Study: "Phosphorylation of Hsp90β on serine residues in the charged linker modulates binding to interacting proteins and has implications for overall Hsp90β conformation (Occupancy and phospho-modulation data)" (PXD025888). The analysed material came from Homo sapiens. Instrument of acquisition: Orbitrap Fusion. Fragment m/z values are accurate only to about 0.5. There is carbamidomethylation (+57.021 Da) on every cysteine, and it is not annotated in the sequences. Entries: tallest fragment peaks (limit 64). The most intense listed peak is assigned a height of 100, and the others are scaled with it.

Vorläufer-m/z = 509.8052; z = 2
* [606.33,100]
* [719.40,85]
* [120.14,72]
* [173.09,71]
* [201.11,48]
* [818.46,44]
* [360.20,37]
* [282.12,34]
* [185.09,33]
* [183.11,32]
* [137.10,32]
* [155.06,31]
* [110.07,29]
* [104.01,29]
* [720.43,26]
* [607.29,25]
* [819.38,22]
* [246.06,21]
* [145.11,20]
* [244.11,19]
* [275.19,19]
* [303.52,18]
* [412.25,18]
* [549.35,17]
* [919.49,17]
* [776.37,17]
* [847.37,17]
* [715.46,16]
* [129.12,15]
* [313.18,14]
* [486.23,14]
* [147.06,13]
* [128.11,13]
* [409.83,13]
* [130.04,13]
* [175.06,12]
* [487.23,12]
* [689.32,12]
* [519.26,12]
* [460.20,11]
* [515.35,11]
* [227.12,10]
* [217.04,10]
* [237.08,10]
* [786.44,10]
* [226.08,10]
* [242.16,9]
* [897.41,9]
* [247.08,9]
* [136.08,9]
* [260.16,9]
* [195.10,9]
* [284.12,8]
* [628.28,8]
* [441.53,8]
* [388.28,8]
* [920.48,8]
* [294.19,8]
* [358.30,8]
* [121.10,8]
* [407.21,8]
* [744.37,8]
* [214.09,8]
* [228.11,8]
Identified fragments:
- 110.07: imm. H
- 173.09: a2
- 183.11: b2-H2O
- 185.09: y1
- 201.11: b2
- 275.19: y4(2+)
- 282.12: b3-H2O
- 313.18: y2
- 360.20: y6(2+)
- 409.83: y7(2+)
- 412.25: y3
- 549.35: y4
- 606.33: y5
- 719.40: y6
- 720.43: y6 13C
- 818.46: y7
- 819.38: y7 13C
- 919.49: y8
- 920.48: y8 13C
First choice: VTVLGHVQR(+10.01)
Probability correct: 99%
Chemical formula: C38[13C]6H77N11[15N]4O12 | Calculated mass: 1017.5959 Da | Bond coverage: 8 of 8 | Order not fixed by the main ion series: none